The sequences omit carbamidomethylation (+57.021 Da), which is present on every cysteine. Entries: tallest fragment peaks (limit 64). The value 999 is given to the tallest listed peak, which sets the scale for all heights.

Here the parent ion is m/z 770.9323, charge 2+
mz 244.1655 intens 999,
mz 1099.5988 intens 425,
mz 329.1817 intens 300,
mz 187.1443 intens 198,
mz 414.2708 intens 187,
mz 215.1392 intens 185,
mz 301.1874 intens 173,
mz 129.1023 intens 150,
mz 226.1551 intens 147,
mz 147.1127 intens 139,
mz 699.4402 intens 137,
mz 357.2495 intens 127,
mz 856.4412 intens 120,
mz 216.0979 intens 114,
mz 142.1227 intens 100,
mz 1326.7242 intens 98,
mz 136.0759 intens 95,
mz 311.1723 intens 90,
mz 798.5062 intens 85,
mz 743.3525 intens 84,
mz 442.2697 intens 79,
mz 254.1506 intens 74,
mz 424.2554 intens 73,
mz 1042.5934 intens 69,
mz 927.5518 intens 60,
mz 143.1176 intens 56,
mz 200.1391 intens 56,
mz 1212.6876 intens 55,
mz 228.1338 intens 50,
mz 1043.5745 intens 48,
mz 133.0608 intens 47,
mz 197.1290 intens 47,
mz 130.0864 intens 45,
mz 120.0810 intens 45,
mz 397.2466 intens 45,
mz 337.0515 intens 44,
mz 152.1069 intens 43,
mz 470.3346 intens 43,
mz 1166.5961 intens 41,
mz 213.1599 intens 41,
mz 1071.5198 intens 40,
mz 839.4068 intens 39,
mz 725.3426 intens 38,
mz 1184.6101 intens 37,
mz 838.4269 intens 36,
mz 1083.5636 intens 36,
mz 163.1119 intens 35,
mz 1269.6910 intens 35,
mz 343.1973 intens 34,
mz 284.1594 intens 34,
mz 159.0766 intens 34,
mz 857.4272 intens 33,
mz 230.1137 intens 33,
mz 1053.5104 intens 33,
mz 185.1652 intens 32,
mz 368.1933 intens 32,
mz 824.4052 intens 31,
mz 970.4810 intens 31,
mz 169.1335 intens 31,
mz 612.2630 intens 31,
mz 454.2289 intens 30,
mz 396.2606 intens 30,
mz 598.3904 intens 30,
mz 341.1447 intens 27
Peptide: LTGGIGDEVTQLIPK - 0.99
Modifications: none; Molecular formula: C68H117N17O23; Calculated mass: 1539.8508 Da; Matched intensity: 78%; Bond coverage: 12 of 14; Taxon: Homo sapiens
Peak labels: 129.1023 -> y1-H2O, 130.0864 -> y1-NH3, 147.1127 -> y1, 159.0766 -> TG internal, 187.1443 -> a2, 197.1290 -> b2-H2O, 215.1392 -> b2, 216.0979 -> TGG internal, 226.1551 -> y2-H2O, 228.1338 -> GGI internal, 230.1137 -> TQ internal, 244.1655 -> y2, 254.1506 -> b3-H2O, 301.1874 -> a4, 311.1723 -> b4-H2O, 329.1817 -> b4, 343.1973 -> TQL internal, 357.2495 -> y3, 414.2708 -> a5, 424.2554 -> b5-H2O, 442.2697 -> b5, 470.3346 -> y4, 598.3904 -> y5, 699.4402 -> y6, 725.3426 -> b8-H2O, 743.3525 -> b8, 798.5062 -> y7, 824.4052 -> b9-H2O, 927.5518 -> y8, 1053.5104 -> b11-H2O, 1071.5198 -> b11, 1099.5988 -> y10, 1166.5961 -> b12-H2O, 1184.6101 -> b12, 1212.6876 -> y11, 1269.6910 -> y12, 1326.7242 -> y13

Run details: The origin of the sample is Homo sapiens. Recorded for this sample: extract: multidrug inhibitor bead kinase enrichment; method: 2 m monolithic silica-C18 column, Q Exactive. The peptide ions were fragmented by HCD.